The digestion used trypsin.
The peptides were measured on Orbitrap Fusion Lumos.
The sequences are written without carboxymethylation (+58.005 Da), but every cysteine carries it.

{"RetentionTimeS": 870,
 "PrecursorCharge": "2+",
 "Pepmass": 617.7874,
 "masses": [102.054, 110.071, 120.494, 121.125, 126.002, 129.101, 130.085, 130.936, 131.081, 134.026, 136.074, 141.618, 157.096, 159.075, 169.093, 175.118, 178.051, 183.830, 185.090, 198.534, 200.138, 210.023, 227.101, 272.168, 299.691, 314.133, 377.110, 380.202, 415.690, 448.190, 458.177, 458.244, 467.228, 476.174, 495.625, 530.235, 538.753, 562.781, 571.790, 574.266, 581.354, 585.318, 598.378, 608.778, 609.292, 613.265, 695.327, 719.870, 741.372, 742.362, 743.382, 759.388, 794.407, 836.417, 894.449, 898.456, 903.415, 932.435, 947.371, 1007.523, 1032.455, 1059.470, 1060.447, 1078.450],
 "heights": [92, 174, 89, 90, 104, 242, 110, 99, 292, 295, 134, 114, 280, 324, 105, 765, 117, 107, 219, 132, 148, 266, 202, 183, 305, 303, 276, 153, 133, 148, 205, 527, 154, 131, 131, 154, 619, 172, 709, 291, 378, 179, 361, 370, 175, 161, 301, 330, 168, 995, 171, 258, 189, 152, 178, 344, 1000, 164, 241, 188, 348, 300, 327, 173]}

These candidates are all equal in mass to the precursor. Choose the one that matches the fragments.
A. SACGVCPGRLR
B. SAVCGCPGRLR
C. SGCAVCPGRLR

(A)
The counts of b and y ions that match are 13 for A, 11 for B and 10 for C.

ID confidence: 0.99
Annotation:
- y1, 175.118
- y5, 598.378
- y5^2, 299.691
- y6, 759.388
- y6^2, 380.202
- y8^2, 458.244
- y9^2, 538.753
- y10^2, 574.266
- b2, 159.075
- b4, 377.110
- b5, 476.174
- b9, 947.371
- b10, 1060.447
- y5-NH3, 581.354
- y6-NH3, 742.362
- y8-NH3, 898.456
- y9-NH3, 1059.470
- y9-NH3^2, 530.235
- a2, 131.081
- a10, 1032.455
- prec-H2O^2, 608.778
- GV-CO internal, 129.101
- GV internal, 157.096